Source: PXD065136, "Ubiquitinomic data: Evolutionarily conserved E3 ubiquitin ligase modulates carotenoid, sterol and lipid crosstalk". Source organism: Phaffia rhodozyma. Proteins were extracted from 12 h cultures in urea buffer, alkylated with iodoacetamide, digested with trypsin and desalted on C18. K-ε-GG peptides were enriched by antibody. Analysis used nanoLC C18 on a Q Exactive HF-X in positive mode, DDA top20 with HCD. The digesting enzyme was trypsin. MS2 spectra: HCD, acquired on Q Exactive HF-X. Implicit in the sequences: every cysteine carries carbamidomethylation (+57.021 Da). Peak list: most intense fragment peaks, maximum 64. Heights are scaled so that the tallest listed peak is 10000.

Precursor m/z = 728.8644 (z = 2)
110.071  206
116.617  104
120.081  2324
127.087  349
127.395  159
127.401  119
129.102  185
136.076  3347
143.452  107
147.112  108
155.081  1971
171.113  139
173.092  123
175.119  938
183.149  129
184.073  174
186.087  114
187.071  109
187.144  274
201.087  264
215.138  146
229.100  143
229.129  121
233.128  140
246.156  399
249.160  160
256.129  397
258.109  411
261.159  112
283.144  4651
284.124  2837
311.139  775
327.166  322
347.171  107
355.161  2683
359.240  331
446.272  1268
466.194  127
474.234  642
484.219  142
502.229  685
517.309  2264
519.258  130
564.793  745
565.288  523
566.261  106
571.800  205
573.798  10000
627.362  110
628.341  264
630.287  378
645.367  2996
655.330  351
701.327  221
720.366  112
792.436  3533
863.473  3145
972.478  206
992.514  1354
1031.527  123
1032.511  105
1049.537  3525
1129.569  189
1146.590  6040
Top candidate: FYPGEAFQASLAR [almost certain]
Modified residues: none
Error: -0.3 ppm
Intensity explained: 92%
Backbone bonds with an ion: 12 of 12
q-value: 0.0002
Protein match: Sterol 24-C-methyltransferase (A0A0F7SW91)
Location: 69-81
Species: Phaffia rhodozyma
Neutral mass: 1455.714 Da
Order taken from the database: none
Explained peaks: 120.081 -> imm. F, 127.087 -> internal PG-CO, 136.076 -> imm. Y, 155.081 -> internal PG, 173.092 -> internal EA-CO, 175.119 -> y1+, 187.071 -> internal GE, 201.087 -> internal EA, 229.129 -> y2-NH3+, 246.156 -> y2+, 258.109 -> internal GEA, 283.144 -> a2+, 284.124 -> internal PGE, 311.139 -> b2+, 347.171 -> internal AFQ, 355.161 -> internal PGEA, 359.240 -> y3+, 446.272 -> y4+, 502.229 -> internal PGEAF, 517.309 -> y5+, 564.793 -> y11-H2O++, 565.288 -> y11-NH3++, 573.798 -> y11++, 627.362 -> y6-H2O+, 628.341 -> y6-NH3+, 630.287 -> internal PGEAFQ, 645.367 -> y6+, 655.330 -> y12++, 792.436 -> y7+, 863.473 -> y8+, 992.514 -> y9+, 1031.527 -> y10-H2O+, 1032.511 -> y10-NH3+, 1049.537 -> y10+, 1129.569 -> y11-NH3+, 1146.590 -> y11+